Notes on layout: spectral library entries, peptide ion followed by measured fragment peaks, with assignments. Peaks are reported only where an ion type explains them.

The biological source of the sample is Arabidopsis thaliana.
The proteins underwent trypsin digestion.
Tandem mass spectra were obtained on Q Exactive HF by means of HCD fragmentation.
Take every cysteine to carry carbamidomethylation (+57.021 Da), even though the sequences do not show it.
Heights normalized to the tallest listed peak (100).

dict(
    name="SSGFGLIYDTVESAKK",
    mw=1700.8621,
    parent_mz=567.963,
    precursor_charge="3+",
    peaks=[(143.1180,38,"int. GL-CO"),(147.0764,55,"a2"),(147.1130,14,"y1"),(157.0611,19,"b2-H2O"),(171.1130,25,"int. GL"),(175.0714,30,"b2"),(177.1021,22,"int. GF-CO"),(201.1229,7,"int. TV"),(205.0971,15,"int. GF"),(214.0822,24,"b3-H2O"),(232.0914,7,"b3"),(262.1189,34,"int. GFG"),(275.2086,10,"y2"),(279.0976,7,"int. YD"),(284.1971,8,"int. GLI"),(318.1824,8,"int. FGL"),(375.2037,16,"int. GFGL"),(433.2768,20,"y4"),(520.7657,12,"y9(2+)"),(531.2601,6,"b6-H2O"),(562.3212,27,"y5"),(577.3094,13,"y10(2+)"),(661.3913,18,"y6"),(662.3647,19,"y12(2+)"),(762.4355,31,"y7"),(859.4476,6,"y8-H2O"),(877.4636,56,"y8"),(1022.5148,11,"y9-H2O"),(1040.5264,100,"y9"),(1153.6090,41,"y10"),(1323.7163,7,"y12")]
)
Chance of being right: 99%

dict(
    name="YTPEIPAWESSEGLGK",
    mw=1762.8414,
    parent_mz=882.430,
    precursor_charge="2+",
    peaks=[(147.1129,2,"y1"),(159.0920,3,"Imm-W"),(169.0973,3,"int. PA"),(186.1237,2,"y2-H2O"),(199.1078,16,"int. TP"),(204.1344,4,"y2"),(227.1027,88,"int. PE"),(237.1234,11,"a2"),(265.1186,6,"b2"),(328.1509,5,"int. TPE"),(340.1874,32,"int. PEI"),(355.1766,3,"int. PAW"),(374.2405,4,"y4"),(441.2362,2,"int. TPEI"),(473.2034,3,"b4-H2O"),(484.2186,5,"int. PAWE"),(491.2140,7,"b4"),(503.2798,3,"y5"),(571.2510,2,"int. PAWES"),(576.3037,3,"a5"),(580.7838,9,"y11(2+)"),(586.2896,5,"b5-H2O"),(590.3158,5,"y6"),(604.2990,3,"b5"),(637.3251,4,"y12(2+)"),(677.3475,11,"y7"),(750.3747,4,"y14(2+)"),(806.3901,9,"y8"),(992.4700,10,"y9"),(1063.5045,6,"y10"),(1142.5492,5,"y11-H2O"),(1160.5591,100,"y11"),(1273.6432,7,"y12"),(1402.6793,2,"y13"),(1499.7375,8,"y14")]
)
Chance of being right: 99%